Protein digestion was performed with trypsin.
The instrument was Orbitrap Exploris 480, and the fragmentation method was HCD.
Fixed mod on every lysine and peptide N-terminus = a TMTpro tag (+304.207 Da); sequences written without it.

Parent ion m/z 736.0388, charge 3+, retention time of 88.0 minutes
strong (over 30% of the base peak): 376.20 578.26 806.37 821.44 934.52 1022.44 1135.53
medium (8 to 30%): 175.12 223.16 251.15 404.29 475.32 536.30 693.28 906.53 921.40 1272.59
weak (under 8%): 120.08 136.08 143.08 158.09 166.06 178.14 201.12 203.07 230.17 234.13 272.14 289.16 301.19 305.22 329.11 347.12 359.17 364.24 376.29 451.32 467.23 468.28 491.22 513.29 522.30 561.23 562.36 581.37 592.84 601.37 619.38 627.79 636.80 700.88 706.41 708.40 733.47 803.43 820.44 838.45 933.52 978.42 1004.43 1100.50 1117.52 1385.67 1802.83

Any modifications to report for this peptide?
No, nothing to report.

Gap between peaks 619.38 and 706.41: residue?
Delta = 87.03; match: serine (S) (residue mass 87.03).

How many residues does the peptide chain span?
Peptide length = 18 residues.

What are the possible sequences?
{"VASGSDLHLTDIDSDSNR": "99%"}

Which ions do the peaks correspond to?
158.09 [y1-NH3] | 175.12 [y1] | 203.07 [SD internal] | 223.16 [LH-CO internal] | 251.15 [LH internal] | 272.14 [y2-NH3] | 289.16 [y2] | 305.22 [intact tag] | 347.12 [SGSD internal] | 359.17 [y3-NH3] | 364.24 [LHL internal] | 376.20 [y3] | 376.29 [a1] | 404.29 [b1] | 467.23 [HLTD internal] | 475.32 [b2] | 491.22 [y4] | 536.30 [b8++] | 561.23 [y5-NH3] | 562.36 [b3] | 578.26 [y5] | 592.84 [b9++] | 601.37 [b4-H2O] | 619.38 [b4] | 627.79 [y11-H2O++] | 636.80 [y11++] | 693.28 [y6] | 700.88 [b11++] | 706.41 [b5] | 803.43 [b6-H2O] | 806.37 [y7] | 821.44 [b6] | 906.53 [a7] | 921.40 [y8] | 934.52 [b7] | 1004.43 [y9-H2O] | 1022.44 [y9] | 1117.52 [y10-H2O] | 1135.53 [y10] | 1272.59 [y11] | 1385.67 [y12] | 1802.83 [y17]

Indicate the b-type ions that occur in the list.
b1, b2, b3, b4, b5, b6, b7, b8, b9 and b11.

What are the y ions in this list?
y1, y2, y3, y4, y5, y6, y7, y8, y9, y10, y11, y12 and y17.

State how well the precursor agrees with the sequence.
+5.1 ppm, based on a calculated m/z of 736.0351.

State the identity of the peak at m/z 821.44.
The signal at m/z 821.44 is annotated b6: the first 6 residues (VASGSD), charge 1+.